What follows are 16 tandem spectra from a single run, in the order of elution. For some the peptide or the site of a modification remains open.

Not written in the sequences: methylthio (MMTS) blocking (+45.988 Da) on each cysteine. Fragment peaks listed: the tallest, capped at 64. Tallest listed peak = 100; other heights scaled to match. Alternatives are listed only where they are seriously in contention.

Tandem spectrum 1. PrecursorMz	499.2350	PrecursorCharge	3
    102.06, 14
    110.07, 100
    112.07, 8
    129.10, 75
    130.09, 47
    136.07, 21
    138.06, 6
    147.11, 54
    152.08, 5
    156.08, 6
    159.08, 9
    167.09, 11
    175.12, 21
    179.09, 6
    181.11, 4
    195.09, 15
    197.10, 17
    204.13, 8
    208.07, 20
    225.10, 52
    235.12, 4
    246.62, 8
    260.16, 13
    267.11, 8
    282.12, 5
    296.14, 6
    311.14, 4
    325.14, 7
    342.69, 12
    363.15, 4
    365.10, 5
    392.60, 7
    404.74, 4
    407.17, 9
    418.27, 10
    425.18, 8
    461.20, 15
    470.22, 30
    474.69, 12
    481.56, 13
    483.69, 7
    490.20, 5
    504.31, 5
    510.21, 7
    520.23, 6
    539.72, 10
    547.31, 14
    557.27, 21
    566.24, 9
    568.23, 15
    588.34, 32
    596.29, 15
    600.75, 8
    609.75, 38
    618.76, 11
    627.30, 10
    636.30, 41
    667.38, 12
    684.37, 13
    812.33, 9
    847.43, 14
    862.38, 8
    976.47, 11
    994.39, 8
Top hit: SHGTHEYHEGTIK (0.99)
Theoretical neutral mass: 1494.6852 Da
Specificity: one end was not made by the enzyme
Order taken from the database: none
Fragment assignments:
110.07: imm(H)
147.11: y1
225.10: b2
130.09: y1-NH3
636.30: y11++
609.75: b11-H2O++
470.22: y12+++
557.27: y9++
197.10: a2
568.23: b10++
195.09: int. HG
102.06: imm(E)
547.31: y5
847.43: y7
684.37: y6
342.69: y6++
976.47: y8
618.76: b11++
167.09: int. HG-CO
627.30: y11-H2O++
539.72: b9++
418.27: y4
812.33: b7
159.08: int. GT
425.18: int. GTHE
267.11: int. HE
325.14: b6++
520.23: b5
296.14: int. HGT
282.12: b3

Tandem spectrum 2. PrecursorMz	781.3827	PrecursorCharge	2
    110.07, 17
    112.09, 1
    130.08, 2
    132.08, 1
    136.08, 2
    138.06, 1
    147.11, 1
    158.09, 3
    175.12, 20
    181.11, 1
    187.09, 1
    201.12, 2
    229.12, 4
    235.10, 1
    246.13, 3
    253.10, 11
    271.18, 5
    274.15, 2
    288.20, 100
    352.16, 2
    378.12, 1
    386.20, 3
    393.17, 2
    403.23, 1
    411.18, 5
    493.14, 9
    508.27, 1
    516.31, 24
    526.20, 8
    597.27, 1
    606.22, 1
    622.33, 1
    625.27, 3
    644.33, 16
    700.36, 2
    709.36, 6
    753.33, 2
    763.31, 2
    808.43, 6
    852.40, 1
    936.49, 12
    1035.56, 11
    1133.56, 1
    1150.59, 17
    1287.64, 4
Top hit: SWHDVQVSNAYVR isolated at M+1 (0.99)
Theoretical neutral mass: 1559.7481 Da
Order taken from the database: S1-W2, N9-V12
Fragment assignments:
175.12: y1
1150.59: y10
110.07: imm(H)
644.33: y11++
936.49: y8
1035.56: y9
526.20: b4
808.43: y7
709.36: y6
411.18: b3
1287.64: y11
158.09: y1-NH3
625.27: b5
136.08: imm(Y)
352.16: int. HDV
393.17: b3-H2O
753.33: b6
1133.56: y10-NH3
622.33: y5
597.27: a5
112.09: imm(R-NH3)
852.40: b7

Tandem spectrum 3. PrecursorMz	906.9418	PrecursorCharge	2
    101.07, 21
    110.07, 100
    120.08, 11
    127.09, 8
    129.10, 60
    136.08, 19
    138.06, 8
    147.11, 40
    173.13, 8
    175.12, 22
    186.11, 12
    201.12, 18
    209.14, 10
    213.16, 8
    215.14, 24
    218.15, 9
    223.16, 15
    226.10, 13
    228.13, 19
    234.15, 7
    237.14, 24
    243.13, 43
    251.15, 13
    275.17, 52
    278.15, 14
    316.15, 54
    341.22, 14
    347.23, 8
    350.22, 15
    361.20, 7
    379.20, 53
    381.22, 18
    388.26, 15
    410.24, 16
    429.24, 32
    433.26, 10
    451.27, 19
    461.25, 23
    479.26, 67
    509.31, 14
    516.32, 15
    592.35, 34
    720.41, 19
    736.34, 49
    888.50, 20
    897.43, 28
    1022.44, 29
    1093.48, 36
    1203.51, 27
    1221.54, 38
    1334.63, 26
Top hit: EIVHIQAGQCGN(+0.98)QIGAK (0.95)
Theoretical neutral mass: 1811.8658 Da
Order taken from the database: E1-V3, G8-N12
Fragment assignments:
110.07: imm(H)
479.26: b4
275.17: y3
736.34: y14++
147.11: y1
1221.54: y12
1093.48: y11
592.35: b5
1022.44: y10
1334.63: y13
215.14: a2
237.14: int. VH
461.25: b4-H2O
101.07: imm(Q)
720.41: b6
451.27: a4
201.12: y2-NH3
350.22: int. IVH
516.32: y5
223.16: int. HI-CO
388.26: y4
251.15: int. HI
209.14: int. VH-CO
218.15: y2
213.16: int. IV

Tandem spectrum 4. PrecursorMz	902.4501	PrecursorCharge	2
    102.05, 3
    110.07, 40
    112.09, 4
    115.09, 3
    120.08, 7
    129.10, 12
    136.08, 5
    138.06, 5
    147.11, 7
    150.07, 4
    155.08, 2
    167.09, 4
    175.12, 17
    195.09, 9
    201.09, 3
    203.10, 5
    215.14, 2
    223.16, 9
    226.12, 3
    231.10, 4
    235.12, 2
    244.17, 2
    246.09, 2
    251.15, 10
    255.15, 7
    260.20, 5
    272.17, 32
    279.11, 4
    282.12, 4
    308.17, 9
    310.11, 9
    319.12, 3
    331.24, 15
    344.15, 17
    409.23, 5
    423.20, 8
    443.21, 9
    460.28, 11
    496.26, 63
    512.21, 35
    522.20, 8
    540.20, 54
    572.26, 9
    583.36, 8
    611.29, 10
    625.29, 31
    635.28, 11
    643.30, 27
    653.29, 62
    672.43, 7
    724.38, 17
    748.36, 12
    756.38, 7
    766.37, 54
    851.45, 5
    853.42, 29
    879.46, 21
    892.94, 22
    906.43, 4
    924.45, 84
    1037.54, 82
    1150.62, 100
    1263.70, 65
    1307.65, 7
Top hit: TEDGHLLIAELDSHPR isolated at M+1 (0.90)
Theoretical neutral mass: 1801.8959 Da
Taxon: Gallus gallus
Order taken from the database: T1-E2, D3-H5
Fragment assignments:
1150.62: y10
924.45: y8
1037.54: y9
1263.70: y11
496.26: y4
653.29: b6
540.20: b5
766.37: b7
110.07: imm(H)
512.21: a5
272.17: y2
625.29: a6
853.42: y7
892.94: p-H2O++
879.46: b8
724.38: y6
175.12: y1
748.36: b7-H2O
635.28: b6-H2O
251.15: int. HL
611.29: y5
308.17: int. GHL
195.09: int. GH
310.11: int. DGH
223.16: int. HL-CO
423.20: int. DGHL
522.20: b5-H2O
1307.65: b12
255.15: y2-NH3
409.23: y3
203.10: a2
167.09: int. GH-CO
231.10: b2
112.09: imm(R-NH3)
201.09: int. AE
102.05: imm(E)
235.12: int. HP

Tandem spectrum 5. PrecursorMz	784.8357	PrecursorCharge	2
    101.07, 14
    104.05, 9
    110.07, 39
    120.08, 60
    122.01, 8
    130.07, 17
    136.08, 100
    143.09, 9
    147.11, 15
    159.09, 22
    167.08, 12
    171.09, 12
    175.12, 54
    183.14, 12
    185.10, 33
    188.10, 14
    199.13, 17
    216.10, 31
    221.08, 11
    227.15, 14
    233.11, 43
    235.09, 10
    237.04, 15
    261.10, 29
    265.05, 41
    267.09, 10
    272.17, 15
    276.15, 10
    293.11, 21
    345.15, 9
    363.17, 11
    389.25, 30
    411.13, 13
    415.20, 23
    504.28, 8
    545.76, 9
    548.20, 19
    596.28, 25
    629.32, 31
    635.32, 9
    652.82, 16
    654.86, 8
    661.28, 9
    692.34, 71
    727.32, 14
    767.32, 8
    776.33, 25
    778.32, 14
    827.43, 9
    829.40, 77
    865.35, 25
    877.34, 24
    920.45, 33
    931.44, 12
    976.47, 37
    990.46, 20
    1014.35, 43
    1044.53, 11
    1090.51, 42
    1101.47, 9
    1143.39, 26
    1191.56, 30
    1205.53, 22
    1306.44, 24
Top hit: N(+0.98)CLTNFHGMDLTR (0.99)
Theoretical neutral mass: 1567.6582 Da
Taxon: Gallus gallus
Order taken from the database: L11-T12
Fragment assignments:
829.40: y7
692.34: y6
120.08: imm(F)
175.12: y1
1090.51: y9
110.07: imm(H)
976.47: y8
389.25: y3
1191.56: y10
776.33: p-NH3++
596.28: y10++
877.34: b7
415.20: y7++
652.82: y11++
237.04: a2
727.32: y12++
363.17: int. TNF
345.15: int. TNF-H2O
104.05: imm(M)
635.32: y5
545.76: y9++
504.28: y4

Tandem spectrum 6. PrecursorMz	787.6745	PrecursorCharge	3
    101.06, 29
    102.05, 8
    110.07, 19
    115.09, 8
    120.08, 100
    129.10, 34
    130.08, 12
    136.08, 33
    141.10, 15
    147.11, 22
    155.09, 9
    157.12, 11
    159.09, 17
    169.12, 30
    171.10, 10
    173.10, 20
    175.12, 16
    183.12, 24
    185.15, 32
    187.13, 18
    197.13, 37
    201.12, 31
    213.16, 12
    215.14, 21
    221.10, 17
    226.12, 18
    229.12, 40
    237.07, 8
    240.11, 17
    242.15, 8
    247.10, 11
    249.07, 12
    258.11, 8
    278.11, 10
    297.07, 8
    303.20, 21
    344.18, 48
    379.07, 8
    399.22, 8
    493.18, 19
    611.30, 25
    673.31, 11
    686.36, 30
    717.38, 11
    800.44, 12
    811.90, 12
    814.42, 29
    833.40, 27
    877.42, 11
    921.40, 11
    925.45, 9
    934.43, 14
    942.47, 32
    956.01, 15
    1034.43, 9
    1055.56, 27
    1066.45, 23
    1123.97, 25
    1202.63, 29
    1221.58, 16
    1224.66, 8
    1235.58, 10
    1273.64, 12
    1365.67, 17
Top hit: IDCDNMEQYFIQQGGGPDRK isolated at M+1 (0.99)
Theoretical neutral mass: 2359.0031 Da
Taxon: Gallus gallus
Order taken from the database: C3-D4, E7-Q8, G14-R19
Fragment assignments:
120.08: imm(F)
229.12: b2
136.08: imm(Y)
942.47: y9
201.12: a2
686.36: y7
1202.63: y11
814.42: y8
1055.56: y10
1123.97: y19++
1066.45: y18++
147.11: y1
1365.67: y12
934.43: y16++
811.90: y14++
877.42: y15++
925.45: y9-NH3
379.07: int. CDN

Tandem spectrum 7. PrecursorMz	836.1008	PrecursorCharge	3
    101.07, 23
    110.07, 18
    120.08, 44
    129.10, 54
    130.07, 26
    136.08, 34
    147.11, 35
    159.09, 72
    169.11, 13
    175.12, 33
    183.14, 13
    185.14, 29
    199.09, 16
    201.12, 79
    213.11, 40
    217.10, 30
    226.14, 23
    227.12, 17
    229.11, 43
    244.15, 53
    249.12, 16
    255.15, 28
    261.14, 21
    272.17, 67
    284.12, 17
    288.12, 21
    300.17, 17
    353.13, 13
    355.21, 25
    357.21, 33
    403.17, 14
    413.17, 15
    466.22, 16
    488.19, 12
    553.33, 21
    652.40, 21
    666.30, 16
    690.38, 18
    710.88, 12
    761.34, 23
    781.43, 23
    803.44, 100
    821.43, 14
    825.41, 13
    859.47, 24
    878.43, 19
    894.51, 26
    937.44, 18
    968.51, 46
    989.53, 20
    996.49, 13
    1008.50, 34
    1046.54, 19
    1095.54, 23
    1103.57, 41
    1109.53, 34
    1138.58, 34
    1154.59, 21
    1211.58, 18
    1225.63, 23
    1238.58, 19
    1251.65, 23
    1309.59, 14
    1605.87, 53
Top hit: WLNNMQIPEKLEDLEVIQHR isolated at M+1 (0.99)
Theoretical neutral mass: 2504.2846 Da
Taxon: Gallus gallus
Order taken from the database: W1-L2, M5-I7, P8-E9, E12-D13, I17-H19
Fragment assignments:
803.44: y13++
159.09: imm(W)
272.17: a2
1605.87: y13
1103.57: y18++
1138.58: y9
175.12: y1
894.51: y7
781.43: y6
101.07: imm(Q)
1251.65: y10
553.33: y4
652.40: y5
989.53: y16++
1046.54: y17++
110.07: imm(H)
690.38: y11++
300.17: b2
488.19: int. NNMQ

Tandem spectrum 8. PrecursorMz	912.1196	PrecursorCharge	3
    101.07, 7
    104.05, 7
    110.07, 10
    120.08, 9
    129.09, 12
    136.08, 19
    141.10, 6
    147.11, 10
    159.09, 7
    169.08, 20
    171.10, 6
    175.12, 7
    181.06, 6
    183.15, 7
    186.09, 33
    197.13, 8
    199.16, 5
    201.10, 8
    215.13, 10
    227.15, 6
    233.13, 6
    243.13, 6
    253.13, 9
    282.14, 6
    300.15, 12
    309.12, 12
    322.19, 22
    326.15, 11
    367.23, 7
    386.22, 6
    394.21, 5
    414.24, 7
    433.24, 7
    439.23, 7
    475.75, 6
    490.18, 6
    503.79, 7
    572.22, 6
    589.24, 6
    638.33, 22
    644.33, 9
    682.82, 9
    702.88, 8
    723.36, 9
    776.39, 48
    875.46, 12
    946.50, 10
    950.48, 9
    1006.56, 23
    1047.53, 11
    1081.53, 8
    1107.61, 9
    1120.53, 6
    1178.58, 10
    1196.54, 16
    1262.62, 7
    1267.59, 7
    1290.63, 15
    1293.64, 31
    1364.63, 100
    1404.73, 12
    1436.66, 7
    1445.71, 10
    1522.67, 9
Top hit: QLHNTLWGMVCPAETPEGHAVGLVK isolated at M+1 (0.80); something else (0.20)
Fragment assignments:
1006.56: y10
875.46: b7-H2O
110.07: imm(H)
147.11: y1
1107.61: y11
950.48: b8
1081.53: b9
702.88: y14++
503.79: y10++
101.07: a1
104.05: imm(M)
475.75: b8++

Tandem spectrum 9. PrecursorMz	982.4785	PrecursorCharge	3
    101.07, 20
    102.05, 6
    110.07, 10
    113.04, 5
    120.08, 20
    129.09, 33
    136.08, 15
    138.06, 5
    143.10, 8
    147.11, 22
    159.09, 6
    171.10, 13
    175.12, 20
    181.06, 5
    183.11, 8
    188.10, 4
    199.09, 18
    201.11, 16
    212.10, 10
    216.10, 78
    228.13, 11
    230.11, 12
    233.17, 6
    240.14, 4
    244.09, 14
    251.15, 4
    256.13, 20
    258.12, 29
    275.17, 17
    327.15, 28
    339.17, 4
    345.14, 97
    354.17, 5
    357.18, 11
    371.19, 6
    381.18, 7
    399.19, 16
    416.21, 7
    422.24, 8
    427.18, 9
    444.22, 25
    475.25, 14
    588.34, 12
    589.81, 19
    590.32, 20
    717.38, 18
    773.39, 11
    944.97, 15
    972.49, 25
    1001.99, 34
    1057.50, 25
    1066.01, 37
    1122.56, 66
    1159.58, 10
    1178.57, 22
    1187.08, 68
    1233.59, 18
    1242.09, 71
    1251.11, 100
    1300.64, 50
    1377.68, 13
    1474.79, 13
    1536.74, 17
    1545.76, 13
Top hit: TNEVQELQNDLDRETSNLQELEAQK isolated at M+1 (0.99)
Theoretical neutral mass: 2943.4058 Da
Taxon: Gallus gallus
Order taken from the database: T1-N2, D10-D12, R13-T15, S16-Q19, E22-A23
Fragment assignments:
1251.11: y21++
345.14: b3
216.10: b2
1242.09: y21-H2O++
1187.08: y20++
1122.56: y19++
1300.64: y22++
1066.01: y18++
1001.99: y17++
1057.50: y18-NH3++
1178.57: y20-NH3++
147.11: y1
101.07: imm(Q)
717.38: y6
275.17: y2
944.97: y16++
475.25: y4
244.09: int. NE
1545.76: y13
588.34: y5
773.39: y13++
357.18: int. EVQ
228.13: int. VQ
1159.58: y10
427.18: b4-NH3
416.21: int. TSNL
371.19: int. QEL
339.17: int. EVQ-H2O
188.10: a2

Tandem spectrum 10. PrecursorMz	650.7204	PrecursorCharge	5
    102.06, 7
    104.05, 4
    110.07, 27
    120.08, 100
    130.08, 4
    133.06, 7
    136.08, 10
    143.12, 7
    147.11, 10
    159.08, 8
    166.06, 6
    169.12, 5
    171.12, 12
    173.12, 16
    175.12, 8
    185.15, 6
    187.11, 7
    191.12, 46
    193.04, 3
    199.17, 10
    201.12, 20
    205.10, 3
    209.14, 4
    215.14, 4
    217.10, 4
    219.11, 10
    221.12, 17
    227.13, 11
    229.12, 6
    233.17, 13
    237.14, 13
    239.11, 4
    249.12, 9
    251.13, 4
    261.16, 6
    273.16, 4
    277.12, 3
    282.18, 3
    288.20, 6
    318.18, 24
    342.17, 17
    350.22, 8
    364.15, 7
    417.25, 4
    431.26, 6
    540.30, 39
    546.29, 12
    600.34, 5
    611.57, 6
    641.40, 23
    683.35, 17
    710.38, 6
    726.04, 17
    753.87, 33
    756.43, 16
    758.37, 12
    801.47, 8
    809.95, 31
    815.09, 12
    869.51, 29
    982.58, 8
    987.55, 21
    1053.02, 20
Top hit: AFEDDDITHVEGSVDPVRDIEIIHEELR isolated at M+1 (0.90)
Theoretical neutral mass: 3247.5633 Da
Taxon: Gallus gallus
Order taken from the database: A1-F2, E3-I7, T8-D15, P16-I23
Fragment assignments:
120.08: imm(F)
191.12: a2
540.30: y13+++
809.95: y13++
110.07: imm(H)
683.35: y5
815.09: y21+++
546.29: y4
219.11: b2
175.12: y1
102.06: imm(E)
288.20: y2
710.38: int. PVRDIE

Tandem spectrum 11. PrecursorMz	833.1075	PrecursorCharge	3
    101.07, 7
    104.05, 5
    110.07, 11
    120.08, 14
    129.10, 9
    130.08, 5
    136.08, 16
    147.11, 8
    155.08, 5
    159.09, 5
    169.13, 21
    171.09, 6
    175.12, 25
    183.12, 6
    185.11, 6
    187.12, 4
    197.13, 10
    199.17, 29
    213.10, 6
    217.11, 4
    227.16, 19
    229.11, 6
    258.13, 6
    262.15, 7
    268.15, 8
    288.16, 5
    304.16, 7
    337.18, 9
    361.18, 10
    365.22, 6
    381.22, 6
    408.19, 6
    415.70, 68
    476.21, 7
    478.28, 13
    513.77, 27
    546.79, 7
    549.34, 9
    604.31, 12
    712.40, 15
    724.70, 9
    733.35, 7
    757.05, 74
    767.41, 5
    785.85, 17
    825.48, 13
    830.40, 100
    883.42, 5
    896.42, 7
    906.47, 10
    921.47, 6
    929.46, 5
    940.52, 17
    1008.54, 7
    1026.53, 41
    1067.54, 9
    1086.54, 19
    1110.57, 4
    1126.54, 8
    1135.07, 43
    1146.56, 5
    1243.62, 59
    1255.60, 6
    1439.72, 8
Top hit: ILPPGLLAYLDSTDPVPEKDADR isolated at M+2 (0.99)
Theoretical neutral mass: 2494.2955 Da
Taxon: Gallus gallus
Order taken from the database: P4-L7, A8-D14, A21-D22
Fragment assignments:
830.40: y7
757.05: y21+++
415.70: y7++
1135.07: y21++
1026.53: y9
513.77: y9++
175.12: y1
1086.54: y20++
136.08: imm(Y)
604.31: y5
361.18: y3
197.13: int. PV
549.34: int. PPGLLA
724.70: y20+++
1126.54: y21-NH3++
476.21: y4
733.35: y6
896.42: y16++
365.22: int. LPPG
155.08: int. PG
929.46: y8

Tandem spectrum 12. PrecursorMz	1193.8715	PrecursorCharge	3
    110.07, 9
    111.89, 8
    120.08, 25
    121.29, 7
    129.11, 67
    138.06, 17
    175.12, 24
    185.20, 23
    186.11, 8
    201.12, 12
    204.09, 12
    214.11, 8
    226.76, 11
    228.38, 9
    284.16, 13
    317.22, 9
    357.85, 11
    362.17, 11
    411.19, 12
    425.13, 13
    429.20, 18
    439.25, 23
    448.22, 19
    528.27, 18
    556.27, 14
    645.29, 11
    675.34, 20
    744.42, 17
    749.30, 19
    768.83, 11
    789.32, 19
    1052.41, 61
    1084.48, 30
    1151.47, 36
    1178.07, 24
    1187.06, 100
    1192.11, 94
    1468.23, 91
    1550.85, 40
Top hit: VLSDSSEDRDTEEALKEFDFLVTSDEGDGESR isolated at M+2 (0.60); something else (0.40)
Fragment assignments:
1187.06: y21++
1052.41: y10
1151.47: y11
120.08: imm(F)
175.12: y1
749.30: y7
448.22: y4

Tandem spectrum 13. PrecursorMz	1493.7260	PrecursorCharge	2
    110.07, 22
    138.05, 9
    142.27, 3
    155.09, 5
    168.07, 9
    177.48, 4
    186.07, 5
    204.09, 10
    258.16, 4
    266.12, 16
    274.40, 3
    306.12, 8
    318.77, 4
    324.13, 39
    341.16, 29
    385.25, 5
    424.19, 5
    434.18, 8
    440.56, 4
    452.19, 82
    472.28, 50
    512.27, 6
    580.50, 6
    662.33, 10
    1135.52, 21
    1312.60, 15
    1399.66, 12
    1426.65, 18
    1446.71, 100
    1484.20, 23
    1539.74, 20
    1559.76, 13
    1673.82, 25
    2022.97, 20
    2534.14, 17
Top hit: ADHQPLTEASYVNIPTIALCNTDSPLR isolated at M+1 (0.90)
Theoretical neutral mass: 2984.4372 Da
Order taken from the database: A1-H3, P5-L6, T7-A9, S10-V12, P15-I17, A18-D23, P25-R27
Fragment assignments:
1446.71: y13
452.19: b4
472.28: y4
324.13: b3
1673.82: y15
1484.20: p-H2O++
110.07: imm(H)
1135.52: y10
2022.97: y18
1539.74: b14
1426.65: b13
266.12: int. HQ
1312.60: b12
1559.76: y14
662.33: b6
434.18: b4-H2O
306.12: b3-H2O
512.27: int. PLTEA
424.19: a4
385.25: y3

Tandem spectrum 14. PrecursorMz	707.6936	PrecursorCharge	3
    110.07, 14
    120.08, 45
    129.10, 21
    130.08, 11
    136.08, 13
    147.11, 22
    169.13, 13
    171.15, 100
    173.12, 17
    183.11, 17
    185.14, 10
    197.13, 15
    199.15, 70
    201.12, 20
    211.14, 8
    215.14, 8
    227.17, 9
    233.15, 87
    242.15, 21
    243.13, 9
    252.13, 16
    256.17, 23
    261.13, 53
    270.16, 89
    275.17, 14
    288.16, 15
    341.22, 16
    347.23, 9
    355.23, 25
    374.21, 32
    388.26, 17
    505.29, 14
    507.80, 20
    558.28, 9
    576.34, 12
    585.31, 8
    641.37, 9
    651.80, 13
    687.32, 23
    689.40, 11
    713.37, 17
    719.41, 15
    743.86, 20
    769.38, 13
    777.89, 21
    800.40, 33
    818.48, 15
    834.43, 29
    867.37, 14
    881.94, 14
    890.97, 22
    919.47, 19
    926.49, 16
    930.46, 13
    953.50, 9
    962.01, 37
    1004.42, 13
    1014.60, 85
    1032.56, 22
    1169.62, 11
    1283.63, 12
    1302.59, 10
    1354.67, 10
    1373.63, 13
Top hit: FIPYLIAGIQHSCQDIGAK isolated at M+1 (0.99)
Theoretical neutral mass: 2119.0595 Da
Taxon: Gallus gallus
Order taken from the database: F1-I2, G8-Q10, S12-D15, G17-A18
Fragment assignments:
120.08: imm(F)
800.40: y15++
374.21: int. IPY
355.23: int. LIAG
687.32: y13++
147.11: y1
242.15: int. IAG
743.86: y14++
388.26: y4
818.48: b7
867.37: y8
881.94: y16++
110.07: imm(H)
275.17: y3
651.80: y12++
136.08: imm(Y)
1004.42: y9
1373.63: y13
930.46: y17++
1302.59: y12

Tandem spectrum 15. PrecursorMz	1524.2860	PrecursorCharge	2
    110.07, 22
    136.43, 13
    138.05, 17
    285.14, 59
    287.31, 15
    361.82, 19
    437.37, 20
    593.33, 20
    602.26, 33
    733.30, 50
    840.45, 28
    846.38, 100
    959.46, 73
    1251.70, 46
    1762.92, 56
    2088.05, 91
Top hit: FHTTDMILPDLPGLEDLGIQPTPLEQR isolated at M+1 (0.90)
Theoretical neutral mass: 3045.5481 Da
Taxon: Gallus gallus
Order taken from the database: F1-H2, T3-D5, P9-L11, P12-D16, L17-Q20, P21-R27
Fragment assignments:
846.38: b7
959.46: b8
285.14: b2
1762.92: y16
733.30: b6
1251.70: y11
602.26: b5
840.45: y7
110.07: imm(H)
593.33: int. PDLPGL

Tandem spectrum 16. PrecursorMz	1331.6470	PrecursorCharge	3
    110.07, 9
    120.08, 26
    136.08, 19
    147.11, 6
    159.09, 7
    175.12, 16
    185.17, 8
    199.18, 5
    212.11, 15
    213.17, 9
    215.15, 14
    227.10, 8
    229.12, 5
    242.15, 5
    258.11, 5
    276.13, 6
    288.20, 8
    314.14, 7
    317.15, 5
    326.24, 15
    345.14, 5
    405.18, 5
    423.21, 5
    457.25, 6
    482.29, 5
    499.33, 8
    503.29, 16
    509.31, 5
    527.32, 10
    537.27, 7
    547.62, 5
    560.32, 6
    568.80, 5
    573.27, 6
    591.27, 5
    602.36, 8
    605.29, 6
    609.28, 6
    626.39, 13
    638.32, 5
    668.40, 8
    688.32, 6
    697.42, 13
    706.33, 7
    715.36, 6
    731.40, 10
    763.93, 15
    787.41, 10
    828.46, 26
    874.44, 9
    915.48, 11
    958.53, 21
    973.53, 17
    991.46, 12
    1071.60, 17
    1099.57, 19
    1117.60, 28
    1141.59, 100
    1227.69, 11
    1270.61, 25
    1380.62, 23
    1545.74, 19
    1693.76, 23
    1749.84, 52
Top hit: WVHPEIDNPEYTPDPNLYAYDSFGVIGLDLWQVK isolated at M+2 (0.85); something else (0.15)
Theoretical neutral mass: 3989.9152 Da
Order taken from the database: W1-H3, P4-N8, P9-E10, T12-D14, P15-D21, S22-F23, G24-V25, G27-L30, W31-V33
Fragment assignments:
120.08: imm(F)
1693.76: b14
1380.62: b11
958.53: y8
136.08: imm(Y)
1071.60: y9
212.11: b3++
991.46: b8
1227.69: y11
731.40: y13++
110.07: imm(H)
159.09: imm(W)
147.11: y1
560.32: y4
609.28: b10++
423.21: b3

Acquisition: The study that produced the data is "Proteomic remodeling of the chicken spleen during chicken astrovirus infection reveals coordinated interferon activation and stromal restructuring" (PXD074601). This sample is of Gallus gallus origin. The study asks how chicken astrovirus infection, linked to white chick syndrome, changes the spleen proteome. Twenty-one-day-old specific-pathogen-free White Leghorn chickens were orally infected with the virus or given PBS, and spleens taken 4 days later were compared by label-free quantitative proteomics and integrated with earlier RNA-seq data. The sample: strain: specific-pathogen-free White Leghorn; material: spleen; time: 4 days post-infection. Proteolytic enzyme: trypsin. Spectrometer: Q Exactive.